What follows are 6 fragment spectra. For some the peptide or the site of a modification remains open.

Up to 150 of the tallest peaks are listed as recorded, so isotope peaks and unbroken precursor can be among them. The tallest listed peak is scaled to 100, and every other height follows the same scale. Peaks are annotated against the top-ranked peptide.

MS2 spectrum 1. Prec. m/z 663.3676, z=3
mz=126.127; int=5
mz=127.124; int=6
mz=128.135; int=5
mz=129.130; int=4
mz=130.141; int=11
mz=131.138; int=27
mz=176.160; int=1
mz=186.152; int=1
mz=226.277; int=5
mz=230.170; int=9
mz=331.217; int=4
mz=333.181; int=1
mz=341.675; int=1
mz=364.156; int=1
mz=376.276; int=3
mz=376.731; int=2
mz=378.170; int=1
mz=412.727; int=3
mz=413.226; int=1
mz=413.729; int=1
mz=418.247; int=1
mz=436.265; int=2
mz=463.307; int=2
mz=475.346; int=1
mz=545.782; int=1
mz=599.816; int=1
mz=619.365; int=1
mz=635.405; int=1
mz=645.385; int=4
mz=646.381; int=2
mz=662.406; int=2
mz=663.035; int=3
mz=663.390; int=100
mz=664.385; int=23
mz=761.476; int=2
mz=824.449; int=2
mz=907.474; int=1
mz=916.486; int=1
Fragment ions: no ion series assigned
Peptide: no peptide assigned

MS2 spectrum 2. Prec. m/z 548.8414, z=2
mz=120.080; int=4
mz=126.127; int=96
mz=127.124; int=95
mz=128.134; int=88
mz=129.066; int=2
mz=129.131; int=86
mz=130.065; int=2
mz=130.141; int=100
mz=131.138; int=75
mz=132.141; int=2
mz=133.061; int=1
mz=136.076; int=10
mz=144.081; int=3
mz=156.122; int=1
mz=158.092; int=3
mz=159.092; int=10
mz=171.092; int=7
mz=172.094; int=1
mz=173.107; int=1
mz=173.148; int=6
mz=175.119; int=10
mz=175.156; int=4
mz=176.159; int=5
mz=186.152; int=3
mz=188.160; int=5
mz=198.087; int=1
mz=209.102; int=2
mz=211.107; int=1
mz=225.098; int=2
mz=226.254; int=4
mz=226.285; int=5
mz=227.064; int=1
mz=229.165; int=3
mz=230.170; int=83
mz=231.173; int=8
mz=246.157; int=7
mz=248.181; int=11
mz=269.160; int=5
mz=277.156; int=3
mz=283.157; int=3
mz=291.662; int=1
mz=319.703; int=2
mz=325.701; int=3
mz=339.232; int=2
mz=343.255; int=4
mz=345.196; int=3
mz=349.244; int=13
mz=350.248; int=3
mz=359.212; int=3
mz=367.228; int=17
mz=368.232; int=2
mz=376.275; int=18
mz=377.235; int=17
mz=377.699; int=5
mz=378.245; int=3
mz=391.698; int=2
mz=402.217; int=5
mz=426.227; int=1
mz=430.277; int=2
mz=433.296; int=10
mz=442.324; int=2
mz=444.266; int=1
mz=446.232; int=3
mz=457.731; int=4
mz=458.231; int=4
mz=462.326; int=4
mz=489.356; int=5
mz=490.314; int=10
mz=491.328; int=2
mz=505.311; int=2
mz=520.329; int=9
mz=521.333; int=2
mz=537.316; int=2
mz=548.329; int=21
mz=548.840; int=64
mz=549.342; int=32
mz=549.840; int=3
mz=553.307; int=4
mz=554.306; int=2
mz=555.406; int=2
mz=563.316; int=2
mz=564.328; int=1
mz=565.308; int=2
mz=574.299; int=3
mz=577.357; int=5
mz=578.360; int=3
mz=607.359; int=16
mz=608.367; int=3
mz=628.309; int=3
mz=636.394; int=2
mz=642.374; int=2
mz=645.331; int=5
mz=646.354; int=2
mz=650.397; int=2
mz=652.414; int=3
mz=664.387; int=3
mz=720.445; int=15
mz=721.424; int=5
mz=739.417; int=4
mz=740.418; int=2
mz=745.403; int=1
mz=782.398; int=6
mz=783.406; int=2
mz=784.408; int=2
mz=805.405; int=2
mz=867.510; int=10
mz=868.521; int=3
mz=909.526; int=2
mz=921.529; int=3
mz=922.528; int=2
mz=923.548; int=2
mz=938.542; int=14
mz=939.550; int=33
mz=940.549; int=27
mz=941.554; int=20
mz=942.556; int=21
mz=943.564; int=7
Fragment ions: no ion series assigned
Peptide: unassigned

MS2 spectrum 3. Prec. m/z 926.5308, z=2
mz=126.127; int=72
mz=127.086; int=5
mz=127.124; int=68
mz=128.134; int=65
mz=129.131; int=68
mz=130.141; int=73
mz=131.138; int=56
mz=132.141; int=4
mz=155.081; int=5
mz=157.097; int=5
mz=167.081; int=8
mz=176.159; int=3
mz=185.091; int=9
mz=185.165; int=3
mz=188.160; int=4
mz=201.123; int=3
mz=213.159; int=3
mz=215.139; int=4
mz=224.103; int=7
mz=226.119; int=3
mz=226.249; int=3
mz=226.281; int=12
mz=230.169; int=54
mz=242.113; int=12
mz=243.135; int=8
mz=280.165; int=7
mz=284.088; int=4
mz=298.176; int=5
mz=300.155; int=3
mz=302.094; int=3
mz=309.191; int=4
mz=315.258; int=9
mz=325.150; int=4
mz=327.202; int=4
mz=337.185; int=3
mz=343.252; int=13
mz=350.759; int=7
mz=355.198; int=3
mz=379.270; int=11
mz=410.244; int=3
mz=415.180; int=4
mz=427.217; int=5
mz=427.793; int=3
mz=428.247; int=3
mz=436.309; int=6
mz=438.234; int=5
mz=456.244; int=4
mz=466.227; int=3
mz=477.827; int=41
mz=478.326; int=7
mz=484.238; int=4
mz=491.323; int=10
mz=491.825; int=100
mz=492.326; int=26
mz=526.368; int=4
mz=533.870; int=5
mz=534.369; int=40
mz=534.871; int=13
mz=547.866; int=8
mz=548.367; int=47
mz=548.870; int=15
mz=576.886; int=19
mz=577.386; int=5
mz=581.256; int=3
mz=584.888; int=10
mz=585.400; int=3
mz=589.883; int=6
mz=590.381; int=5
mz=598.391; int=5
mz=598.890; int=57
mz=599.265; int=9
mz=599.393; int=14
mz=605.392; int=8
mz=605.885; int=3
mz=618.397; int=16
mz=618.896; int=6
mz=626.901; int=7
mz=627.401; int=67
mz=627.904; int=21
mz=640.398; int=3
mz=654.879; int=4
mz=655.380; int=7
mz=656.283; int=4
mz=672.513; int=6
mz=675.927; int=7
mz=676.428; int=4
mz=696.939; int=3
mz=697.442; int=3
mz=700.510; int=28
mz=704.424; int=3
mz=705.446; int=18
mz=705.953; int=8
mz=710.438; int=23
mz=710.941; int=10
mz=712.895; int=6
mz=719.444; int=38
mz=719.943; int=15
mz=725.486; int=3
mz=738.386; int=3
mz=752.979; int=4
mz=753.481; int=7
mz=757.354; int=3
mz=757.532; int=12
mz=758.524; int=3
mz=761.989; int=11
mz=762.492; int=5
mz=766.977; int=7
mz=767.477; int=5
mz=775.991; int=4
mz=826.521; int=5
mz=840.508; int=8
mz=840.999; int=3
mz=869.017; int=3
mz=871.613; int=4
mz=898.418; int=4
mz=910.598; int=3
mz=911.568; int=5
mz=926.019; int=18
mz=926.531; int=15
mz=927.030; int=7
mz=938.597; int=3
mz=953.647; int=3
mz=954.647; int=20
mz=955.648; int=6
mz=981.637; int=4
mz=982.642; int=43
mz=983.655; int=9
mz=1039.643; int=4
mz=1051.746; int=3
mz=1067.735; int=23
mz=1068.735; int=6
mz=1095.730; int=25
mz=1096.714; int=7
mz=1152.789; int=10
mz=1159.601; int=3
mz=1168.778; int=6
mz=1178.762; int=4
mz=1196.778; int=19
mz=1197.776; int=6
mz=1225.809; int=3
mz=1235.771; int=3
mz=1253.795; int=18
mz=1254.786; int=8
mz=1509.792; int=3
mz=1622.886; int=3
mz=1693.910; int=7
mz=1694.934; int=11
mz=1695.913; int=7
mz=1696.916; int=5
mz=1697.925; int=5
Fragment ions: no ion series assigned
Peptide: not identified

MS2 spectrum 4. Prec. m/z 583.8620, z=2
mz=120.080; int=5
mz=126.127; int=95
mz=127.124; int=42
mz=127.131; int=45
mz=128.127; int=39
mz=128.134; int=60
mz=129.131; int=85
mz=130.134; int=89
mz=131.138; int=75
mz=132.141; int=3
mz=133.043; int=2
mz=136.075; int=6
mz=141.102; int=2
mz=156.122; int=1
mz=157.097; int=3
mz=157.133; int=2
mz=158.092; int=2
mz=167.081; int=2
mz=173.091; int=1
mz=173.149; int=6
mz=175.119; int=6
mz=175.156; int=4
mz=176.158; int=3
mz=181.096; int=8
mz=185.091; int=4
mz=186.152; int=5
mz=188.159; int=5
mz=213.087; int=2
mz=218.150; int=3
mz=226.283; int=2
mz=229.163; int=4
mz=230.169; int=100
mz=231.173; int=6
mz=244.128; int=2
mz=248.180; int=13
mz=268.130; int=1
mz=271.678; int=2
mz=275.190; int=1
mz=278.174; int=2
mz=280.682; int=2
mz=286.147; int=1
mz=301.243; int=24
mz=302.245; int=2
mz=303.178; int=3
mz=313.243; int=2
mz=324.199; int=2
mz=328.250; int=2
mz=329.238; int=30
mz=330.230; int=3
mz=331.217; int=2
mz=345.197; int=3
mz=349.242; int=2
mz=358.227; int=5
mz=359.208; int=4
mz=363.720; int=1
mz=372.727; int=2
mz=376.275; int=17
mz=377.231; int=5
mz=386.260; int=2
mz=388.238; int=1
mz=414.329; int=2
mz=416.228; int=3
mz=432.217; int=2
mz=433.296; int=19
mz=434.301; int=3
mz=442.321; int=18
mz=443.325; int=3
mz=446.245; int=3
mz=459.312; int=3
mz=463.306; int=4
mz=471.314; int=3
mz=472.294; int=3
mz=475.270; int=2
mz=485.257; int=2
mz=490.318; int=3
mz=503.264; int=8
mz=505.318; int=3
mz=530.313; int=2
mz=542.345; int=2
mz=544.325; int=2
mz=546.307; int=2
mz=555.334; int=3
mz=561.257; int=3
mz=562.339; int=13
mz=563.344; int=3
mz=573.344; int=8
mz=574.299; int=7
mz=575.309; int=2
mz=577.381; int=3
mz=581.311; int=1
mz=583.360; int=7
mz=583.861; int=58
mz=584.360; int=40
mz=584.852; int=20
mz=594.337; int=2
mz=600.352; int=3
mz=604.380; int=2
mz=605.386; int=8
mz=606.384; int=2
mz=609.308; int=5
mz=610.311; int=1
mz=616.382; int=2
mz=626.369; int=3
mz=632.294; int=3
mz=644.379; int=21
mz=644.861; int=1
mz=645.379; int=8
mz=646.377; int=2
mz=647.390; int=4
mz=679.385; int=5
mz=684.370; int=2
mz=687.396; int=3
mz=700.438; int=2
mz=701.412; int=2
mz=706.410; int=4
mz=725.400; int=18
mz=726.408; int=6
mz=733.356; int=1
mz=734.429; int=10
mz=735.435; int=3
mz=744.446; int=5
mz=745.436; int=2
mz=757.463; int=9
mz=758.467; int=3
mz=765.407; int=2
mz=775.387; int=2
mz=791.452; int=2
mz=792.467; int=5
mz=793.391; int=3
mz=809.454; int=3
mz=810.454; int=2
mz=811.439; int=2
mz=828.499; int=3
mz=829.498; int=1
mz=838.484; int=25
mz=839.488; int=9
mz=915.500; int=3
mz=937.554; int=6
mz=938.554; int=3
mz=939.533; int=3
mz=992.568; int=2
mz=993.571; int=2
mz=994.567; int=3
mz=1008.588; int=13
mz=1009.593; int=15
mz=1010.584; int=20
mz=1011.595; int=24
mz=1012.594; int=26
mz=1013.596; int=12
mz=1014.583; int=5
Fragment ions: no ion series assigned
Peptide: no peptide assigned

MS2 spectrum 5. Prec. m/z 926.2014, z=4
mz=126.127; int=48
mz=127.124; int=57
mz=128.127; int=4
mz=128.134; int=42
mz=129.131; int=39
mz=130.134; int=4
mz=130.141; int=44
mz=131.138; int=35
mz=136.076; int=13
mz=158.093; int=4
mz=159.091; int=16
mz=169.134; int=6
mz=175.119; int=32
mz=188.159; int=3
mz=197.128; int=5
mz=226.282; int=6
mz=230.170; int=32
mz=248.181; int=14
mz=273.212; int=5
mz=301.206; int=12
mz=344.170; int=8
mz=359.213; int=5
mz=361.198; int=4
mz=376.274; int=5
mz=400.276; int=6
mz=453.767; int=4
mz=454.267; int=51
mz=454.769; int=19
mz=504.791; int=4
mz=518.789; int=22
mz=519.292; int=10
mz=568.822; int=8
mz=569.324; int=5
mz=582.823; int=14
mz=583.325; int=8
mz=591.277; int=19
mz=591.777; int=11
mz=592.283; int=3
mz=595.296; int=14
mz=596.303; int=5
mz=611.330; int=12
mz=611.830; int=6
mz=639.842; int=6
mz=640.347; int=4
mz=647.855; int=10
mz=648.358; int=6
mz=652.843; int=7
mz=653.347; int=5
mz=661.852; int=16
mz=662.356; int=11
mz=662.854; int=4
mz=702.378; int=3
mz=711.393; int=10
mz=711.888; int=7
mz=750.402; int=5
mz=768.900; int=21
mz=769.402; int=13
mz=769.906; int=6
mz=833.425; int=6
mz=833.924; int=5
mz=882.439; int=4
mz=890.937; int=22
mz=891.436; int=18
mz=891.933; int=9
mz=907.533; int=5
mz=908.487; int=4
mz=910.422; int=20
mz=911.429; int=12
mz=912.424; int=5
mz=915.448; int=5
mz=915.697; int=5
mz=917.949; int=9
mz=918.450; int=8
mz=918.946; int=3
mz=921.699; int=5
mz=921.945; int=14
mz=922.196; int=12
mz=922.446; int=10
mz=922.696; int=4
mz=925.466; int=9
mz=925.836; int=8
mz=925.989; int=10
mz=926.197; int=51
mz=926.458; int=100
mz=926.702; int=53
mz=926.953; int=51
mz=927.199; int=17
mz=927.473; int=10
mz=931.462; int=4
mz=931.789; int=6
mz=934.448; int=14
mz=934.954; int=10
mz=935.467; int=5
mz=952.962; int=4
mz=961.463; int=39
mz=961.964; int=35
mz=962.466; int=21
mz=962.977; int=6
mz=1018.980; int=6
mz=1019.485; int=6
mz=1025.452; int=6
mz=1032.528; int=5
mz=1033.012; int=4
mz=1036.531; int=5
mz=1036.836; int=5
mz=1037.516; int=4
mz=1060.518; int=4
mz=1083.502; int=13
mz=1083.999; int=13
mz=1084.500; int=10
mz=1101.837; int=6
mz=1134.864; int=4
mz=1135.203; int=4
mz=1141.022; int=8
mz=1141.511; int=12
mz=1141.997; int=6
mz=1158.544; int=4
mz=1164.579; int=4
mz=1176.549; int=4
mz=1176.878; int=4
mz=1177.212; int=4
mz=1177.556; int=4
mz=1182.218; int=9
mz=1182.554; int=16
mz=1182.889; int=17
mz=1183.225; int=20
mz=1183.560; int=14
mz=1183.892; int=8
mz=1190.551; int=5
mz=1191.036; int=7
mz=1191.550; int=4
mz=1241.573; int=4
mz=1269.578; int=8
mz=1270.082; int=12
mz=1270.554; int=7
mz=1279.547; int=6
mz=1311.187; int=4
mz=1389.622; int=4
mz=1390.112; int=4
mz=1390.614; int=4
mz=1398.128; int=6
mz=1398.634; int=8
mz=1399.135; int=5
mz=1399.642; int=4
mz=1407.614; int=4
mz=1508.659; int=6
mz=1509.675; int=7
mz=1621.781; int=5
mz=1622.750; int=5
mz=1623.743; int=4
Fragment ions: no ion series assigned
Peptide: no peptide assigned

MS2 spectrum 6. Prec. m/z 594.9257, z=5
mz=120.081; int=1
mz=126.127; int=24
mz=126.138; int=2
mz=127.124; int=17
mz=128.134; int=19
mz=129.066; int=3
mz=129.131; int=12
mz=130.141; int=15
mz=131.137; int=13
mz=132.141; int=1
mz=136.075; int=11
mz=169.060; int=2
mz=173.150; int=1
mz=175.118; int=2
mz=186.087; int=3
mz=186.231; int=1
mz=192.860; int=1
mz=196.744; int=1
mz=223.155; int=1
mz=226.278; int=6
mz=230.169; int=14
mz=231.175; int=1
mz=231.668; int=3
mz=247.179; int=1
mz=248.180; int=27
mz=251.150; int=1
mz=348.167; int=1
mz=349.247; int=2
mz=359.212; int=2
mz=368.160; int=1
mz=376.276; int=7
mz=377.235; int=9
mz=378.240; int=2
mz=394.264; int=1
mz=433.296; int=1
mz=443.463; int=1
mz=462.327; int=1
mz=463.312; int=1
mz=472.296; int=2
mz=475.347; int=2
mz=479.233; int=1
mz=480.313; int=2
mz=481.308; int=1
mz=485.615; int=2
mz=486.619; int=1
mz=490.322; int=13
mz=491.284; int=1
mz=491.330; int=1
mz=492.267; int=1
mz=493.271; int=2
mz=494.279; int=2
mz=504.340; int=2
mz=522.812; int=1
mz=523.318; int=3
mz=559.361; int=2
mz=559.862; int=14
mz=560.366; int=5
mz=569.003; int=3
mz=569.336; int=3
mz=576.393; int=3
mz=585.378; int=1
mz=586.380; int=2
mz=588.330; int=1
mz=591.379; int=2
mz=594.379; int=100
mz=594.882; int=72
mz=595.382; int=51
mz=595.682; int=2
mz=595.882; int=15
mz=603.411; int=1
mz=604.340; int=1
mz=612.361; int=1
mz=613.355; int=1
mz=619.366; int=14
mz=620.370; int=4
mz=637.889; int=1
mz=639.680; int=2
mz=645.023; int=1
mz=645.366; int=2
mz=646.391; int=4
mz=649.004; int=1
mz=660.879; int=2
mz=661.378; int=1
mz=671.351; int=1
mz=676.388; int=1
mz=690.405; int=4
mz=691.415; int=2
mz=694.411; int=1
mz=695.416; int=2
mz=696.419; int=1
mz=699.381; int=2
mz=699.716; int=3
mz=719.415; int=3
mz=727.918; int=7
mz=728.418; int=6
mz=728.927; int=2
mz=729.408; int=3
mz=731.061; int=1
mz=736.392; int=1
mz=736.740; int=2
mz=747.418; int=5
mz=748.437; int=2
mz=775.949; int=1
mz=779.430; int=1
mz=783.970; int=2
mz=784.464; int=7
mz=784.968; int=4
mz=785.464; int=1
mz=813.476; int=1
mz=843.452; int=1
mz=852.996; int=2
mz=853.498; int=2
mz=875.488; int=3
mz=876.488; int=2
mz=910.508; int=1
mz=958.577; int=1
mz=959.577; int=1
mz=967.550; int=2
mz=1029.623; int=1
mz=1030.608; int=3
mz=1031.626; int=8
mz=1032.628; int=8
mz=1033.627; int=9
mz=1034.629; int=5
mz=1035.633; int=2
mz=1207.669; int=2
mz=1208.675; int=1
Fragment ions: no ion series assigned
Peptide: no peptide assigned

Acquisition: The sample was taken from Homo sapiens. Digestion: trypsin. MS/MS on Orbitrap Fusion, fragmentation by HCD.